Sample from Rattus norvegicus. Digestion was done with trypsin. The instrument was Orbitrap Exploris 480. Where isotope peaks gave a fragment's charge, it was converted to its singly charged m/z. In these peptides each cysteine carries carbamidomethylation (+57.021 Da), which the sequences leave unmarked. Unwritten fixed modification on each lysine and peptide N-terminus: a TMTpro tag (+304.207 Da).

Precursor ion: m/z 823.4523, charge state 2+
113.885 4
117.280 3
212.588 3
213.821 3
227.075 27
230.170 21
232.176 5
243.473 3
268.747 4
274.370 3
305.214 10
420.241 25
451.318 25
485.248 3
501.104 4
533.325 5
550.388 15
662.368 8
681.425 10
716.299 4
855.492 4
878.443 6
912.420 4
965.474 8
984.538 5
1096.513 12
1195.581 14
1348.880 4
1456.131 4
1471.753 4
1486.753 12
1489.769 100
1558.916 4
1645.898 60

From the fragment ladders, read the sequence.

The precursor ion (m/z 823.4523, charge 2+) has a neutral mass of 1644.890 Da.

Reading the y ions from the C-terminus, with water plus a proton (19.018) as the start:
y1 451.318: +432.300 = K(+304.21)
y2 550.388: +99.070 = V
y3 681.425: +131.037 = M
y5 855.492: +174.067 = perhaps S + S
y6 984.538: +129.046 = E
Remainder from the last y ion to MH+: 661.36 = a gap, not read here

Starting from a proton (1.007), the b series reads from the N-terminus:
b1 420.241: +419.234 = D with the terminal +304.21
b2 533.325: +113.084 = L/I
b3 662.368: +129.043 = E
b5 878.443: +216.075 = a gap that fits D + T, or E + S (order open)
b6 965.474: +87.031 = S
b7 1096.513: +131.039 = M
b8 1195.581: +99.068 = V
From: last b ion; to: whole peptide (MH+ - H2O); difference: 432.31 = K(+304.21)

b 878.443 plus y 855.492 differs from the neutral mass plus two protons by 87.03 = S

Sequence matched: DIEESSMVK (theoretical mass 1644.889 Da). These steps cannot tell L from I.

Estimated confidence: 99%
Identified fragments: 451.318 = y1+ | 550.388 = y2+ | 681.425 = y3+ | 855.492 = y5+ | 984.538 = y6+ | 420.241 = b1+ | 533.325 = b2+ | 662.368 = b3+ | 878.443 = b5+ | 965.474 = b6+ | 1096.513 = b7+ | 1195.581 = b8+ | 1645.898 = precursor+ | 305.214 = intact tag